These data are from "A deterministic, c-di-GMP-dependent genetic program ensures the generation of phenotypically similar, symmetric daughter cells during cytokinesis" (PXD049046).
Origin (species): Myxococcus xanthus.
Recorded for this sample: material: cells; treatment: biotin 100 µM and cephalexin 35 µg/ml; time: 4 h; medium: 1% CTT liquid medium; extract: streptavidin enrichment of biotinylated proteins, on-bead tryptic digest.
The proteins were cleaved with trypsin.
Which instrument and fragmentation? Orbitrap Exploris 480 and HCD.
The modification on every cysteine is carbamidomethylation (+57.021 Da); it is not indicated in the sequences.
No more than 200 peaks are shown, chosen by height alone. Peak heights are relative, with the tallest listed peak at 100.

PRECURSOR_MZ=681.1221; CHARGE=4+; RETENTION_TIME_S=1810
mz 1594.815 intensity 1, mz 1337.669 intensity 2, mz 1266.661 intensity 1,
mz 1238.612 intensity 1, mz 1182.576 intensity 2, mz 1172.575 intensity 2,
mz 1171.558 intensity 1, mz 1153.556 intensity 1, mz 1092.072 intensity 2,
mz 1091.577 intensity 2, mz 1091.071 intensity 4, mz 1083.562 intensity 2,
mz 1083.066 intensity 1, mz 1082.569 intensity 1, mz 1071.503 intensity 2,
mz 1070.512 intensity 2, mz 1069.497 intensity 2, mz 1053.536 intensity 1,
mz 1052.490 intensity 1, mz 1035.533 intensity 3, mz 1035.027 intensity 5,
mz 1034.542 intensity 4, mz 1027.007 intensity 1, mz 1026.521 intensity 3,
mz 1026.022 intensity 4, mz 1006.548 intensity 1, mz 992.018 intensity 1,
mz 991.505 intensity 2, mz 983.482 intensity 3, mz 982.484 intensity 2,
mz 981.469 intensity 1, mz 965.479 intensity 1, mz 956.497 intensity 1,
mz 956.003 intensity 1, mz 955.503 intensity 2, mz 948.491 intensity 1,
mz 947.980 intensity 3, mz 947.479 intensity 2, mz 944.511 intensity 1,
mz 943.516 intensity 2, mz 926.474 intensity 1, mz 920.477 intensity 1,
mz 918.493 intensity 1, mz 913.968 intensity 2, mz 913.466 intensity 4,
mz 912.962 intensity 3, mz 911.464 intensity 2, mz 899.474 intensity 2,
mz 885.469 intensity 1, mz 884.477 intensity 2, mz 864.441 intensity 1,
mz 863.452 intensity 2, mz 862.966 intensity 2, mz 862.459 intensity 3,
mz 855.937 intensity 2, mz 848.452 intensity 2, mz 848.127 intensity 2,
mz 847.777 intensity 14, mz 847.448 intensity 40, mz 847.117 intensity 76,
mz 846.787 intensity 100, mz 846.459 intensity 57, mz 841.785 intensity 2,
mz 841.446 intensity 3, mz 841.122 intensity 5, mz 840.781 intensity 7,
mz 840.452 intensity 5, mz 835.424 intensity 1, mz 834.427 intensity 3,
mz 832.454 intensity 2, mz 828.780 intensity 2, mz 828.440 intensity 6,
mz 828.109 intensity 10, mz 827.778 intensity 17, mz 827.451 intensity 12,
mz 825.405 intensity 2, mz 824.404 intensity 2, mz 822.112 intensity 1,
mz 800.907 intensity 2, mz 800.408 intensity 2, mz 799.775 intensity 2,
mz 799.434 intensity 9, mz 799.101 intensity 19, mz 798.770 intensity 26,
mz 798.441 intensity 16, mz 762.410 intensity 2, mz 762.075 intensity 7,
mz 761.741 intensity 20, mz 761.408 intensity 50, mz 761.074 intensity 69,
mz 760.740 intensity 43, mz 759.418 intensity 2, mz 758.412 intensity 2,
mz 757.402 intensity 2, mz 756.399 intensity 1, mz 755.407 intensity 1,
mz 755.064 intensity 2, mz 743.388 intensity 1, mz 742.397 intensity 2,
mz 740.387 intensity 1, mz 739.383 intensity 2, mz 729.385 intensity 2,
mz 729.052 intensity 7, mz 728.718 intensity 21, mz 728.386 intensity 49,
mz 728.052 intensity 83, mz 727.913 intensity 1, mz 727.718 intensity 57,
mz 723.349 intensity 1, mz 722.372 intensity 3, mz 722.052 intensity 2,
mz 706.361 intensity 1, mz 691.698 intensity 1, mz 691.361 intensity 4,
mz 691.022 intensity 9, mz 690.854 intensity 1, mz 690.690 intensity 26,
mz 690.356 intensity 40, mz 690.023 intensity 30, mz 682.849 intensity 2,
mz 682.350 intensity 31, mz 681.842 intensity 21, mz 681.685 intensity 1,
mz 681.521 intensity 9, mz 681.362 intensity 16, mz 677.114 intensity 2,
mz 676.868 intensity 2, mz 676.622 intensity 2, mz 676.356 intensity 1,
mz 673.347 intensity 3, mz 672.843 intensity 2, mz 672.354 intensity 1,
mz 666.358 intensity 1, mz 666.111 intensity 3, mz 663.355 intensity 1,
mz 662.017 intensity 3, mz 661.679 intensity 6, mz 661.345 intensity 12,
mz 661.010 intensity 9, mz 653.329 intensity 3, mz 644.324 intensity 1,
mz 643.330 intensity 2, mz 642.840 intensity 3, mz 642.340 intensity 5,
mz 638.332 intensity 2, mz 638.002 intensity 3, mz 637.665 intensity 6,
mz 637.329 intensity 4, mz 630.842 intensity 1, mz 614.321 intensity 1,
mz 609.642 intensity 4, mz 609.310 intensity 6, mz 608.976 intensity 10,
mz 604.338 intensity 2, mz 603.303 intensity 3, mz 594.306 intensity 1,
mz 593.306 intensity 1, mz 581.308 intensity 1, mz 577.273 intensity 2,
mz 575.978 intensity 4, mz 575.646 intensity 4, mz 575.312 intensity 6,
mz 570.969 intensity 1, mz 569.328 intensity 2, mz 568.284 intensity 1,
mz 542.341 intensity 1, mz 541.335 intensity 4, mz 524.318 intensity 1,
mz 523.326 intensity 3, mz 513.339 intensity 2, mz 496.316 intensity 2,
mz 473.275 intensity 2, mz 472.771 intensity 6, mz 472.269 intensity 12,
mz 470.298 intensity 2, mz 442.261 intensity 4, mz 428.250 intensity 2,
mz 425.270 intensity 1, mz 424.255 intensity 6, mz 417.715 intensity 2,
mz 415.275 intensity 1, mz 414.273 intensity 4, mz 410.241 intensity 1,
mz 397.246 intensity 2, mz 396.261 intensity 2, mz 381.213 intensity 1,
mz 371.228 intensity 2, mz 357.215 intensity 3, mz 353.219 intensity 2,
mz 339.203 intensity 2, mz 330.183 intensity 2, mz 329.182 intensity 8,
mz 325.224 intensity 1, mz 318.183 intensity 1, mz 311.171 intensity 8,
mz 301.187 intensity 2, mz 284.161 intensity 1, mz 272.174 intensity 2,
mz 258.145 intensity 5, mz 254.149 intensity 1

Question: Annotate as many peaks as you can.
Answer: [(759.418, "y6"), (943.516, "y8 +AL"), (472.269, "y8++"), (642.340, "y12++"), (862.459, "y16++"), (575.312, "y16+++"), (955.503, "y18++ +AD"), (637.329, "y18+++"), (661.010, "y19+++ +A"), (1034.542, "y20++ +S"), (690.023, "y20+++"), (1091.071, "y21++ +L"), (727.718, "y21+++"), (760.740, "y22+++ +V"), (798.441, "y23+++ +L"), (827.451, "y24+++ +S"), (846.459, "y25+++ +G"), (329.182, "b4"), (442.261, "b5 +L"), (541.335, "b6 +V"), (832.454, "b18++"), (742.397, "y6-NH3"), (1266.661, "y12-NH3"), (911.464, "y17-NH3++"), (982.484, "y19-NH3++"), (1026.022, "y20-NH3++"), (1082.569, "y21-NH3++"), (311.171, "b4-H2O"), (424.255, "b5-H2O"), (523.326, "b6-H2O"), (301.187, "a4"), (414.273, "a5"), (513.339, "a6"), (676.622, "precursor-H2O++++"), (676.868, "precursor-NH3++++"), (258.145, "internal LGS"), (357.215, "internal GSLV"), (371.228, "internal LGSL"), (330.183, "b4 iso1"), (415.275, "a5 iso1"), (472.771, "y8++ iso1"), (473.275, "y8++ iso2"), (542.341, "b6 iso1"), (575.646, "y16+++ iso1"), (575.978, "y16+++ iso2"), (637.665, "y18+++ iso1"), (638.002, "y18+++ iso2"), (638.332, "y18+++ iso3"), (642.840, "y12++ iso1"), (661.345, "y19+++ iso1"), (661.679, "y19+++ iso2"), (662.017, "y19+++ iso3"), (677.114, "precursor-NH3++++ iso1"), (690.356, "y20+++ iso1"), (690.690, "y20+++ iso2"), (691.022, "y20+++ iso3"), (728.052, "y21+++ iso1"), (728.386, "y21+++ iso2"), (728.718, "y21+++ iso3"), (761.074, "y22+++ iso1"), (761.408, "y22+++ iso2"), (761.741, "y22+++ iso3"), (798.770, "y23+++ iso1"), (799.101, "y23+++ iso2"), (799.434, "y23+++ iso3"), (827.778, "y24+++ iso1"), (828.109, "y24+++ iso2"), (828.440, "y24+++ iso3"), (846.787, "y25+++ iso1"), (847.117, "y25+++ iso2"), (847.448, "y25+++ iso3"), (862.966, "y16++ iso1"), (956.003, "y18++ iso1"), (956.497, "y18++ iso2"), (1026.521, "y20-NH3++ iso1"), (1083.066, "y21-NH3++ iso1"), (1083.562, "y21-NH3++ iso2"), (1091.577, "y21++ iso1"), (1092.072, "y21++ iso2")]

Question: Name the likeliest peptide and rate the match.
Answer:
#1 ALGSLVLSAADANRVPAGDALAVERER (firm)

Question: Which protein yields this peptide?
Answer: Methylenetetrahydrofolate--tRNA-(uracil-5-)-methyltransferase TrmFO (trmFO, Q9S449), residues 77 to 103.

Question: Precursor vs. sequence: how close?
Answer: Theory gives m/z 681.1215; the error is then +0.9 ppm.